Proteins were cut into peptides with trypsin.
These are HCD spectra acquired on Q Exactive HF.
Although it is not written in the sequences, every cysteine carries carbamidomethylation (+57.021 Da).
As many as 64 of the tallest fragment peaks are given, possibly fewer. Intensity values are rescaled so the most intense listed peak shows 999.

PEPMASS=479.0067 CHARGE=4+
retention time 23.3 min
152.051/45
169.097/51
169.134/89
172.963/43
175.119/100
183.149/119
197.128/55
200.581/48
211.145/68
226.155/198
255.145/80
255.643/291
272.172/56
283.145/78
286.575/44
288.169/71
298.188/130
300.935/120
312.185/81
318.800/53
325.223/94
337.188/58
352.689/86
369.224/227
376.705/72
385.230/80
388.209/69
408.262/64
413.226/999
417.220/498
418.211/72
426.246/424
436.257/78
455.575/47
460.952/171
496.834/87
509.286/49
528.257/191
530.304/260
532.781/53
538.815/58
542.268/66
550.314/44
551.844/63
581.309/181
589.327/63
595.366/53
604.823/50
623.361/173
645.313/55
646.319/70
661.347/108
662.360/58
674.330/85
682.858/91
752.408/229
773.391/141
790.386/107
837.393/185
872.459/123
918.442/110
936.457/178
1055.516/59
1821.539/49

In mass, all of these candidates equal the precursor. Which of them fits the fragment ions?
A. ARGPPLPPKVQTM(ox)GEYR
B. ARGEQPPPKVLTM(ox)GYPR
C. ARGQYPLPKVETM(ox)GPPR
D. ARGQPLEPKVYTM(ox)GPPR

Selected: D, ARGQPLEPKVYTM(ox)GPPR. Matched fragment ions of the b and y series: 1 for A, 5 for B, 6 for C and 16 for D.

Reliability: 0.99
Fragment ions: 413.23 (b4), 426.25 (y4), 255.64 (b5++), 530.30 (b10-NH3++), 752.41 (b7), 369.22 (y3), 226.16 (internal-PK), 837.39 (y7), 581.31 (y10++), 936.46 (y8), 623.36 (b6), 773.39 (y7-CH4SO), 872.46 (y8-CH4SO), 183.15 (internal-PL-CO), 918.44 (y8-H2O), 175.12 (y1), 325.22 (internal-PKV), 674.33 (y6), 312.19 (b6++), 385.23 (a4), 255.15 (y2-NH3), 376.71 (b7++), 211.15 (internal-PL), 538.82 (b10++), 662.36 (b12-NH3++), 272.17 (y2), 532.78 (y9++), 595.37 (a6), 509.29 (y5-CH4SO)